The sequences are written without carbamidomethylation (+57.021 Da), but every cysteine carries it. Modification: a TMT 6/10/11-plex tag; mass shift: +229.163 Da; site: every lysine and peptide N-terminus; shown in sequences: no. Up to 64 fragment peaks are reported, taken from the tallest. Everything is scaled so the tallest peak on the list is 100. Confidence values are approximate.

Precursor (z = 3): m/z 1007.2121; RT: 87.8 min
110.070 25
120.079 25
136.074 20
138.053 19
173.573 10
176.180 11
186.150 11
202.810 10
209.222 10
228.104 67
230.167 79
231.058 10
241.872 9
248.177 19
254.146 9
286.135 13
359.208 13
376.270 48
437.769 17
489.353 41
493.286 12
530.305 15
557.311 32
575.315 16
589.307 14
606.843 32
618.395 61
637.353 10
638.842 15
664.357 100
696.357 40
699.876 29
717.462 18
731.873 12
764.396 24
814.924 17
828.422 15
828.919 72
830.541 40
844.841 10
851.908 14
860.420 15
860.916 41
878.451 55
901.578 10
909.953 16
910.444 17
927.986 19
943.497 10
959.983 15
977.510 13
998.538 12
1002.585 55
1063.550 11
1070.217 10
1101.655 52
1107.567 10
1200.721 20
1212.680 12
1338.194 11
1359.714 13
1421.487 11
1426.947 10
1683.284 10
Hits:
1. EGEKM[Oxidation]QVN[Deamidated]AEEVVVGDLVEIK (0.98)
Modifications: oxidation on M5 and deamidation on N8
Calculated monoisotopic mass: 3018.6404 Da
Precursor error: -8.6 ppm
Explained intensity: 43%
Bond coverage: 14 of 20
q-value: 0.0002
Source protein: Sodium/potassium-transporting ATPase subunit alpha-3 (Atp1a3, Q6PIC6)
Residues: 164-184
Organism: Mus musculus
Marked peaks: whole tag 230.167; internal-VN[Deamidated]A 286.135; b1 359.208; y1 376.270; y2 489.353; y7-NH3++ 493.286; b6++ 589.307; y3 618.395; b7++ 638.842; b8++ 696.357; y4 717.462; b9++ 731.873; y5 830.541; b11-H2O++ 851.908; b11++ 860.916; b12++ 910.444; b13++ 959.983; y16-NH3++ 977.510; y7 1002.585; y8 1101.655; y9 1200.721; b7-CH4SO 1212.680

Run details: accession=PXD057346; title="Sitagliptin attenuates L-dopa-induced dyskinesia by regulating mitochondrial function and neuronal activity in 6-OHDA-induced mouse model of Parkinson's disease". Sample origin: Mus musculus. Sample conditions: run type: fraction series; material: striatum; mixed conditions: vehicle + L-dopa and sitagliptin + L-dopa; fraction: fraction 09. Protein cleavage by trypsin. Run on Orbitrap Exploris 240, fragmented with HCD.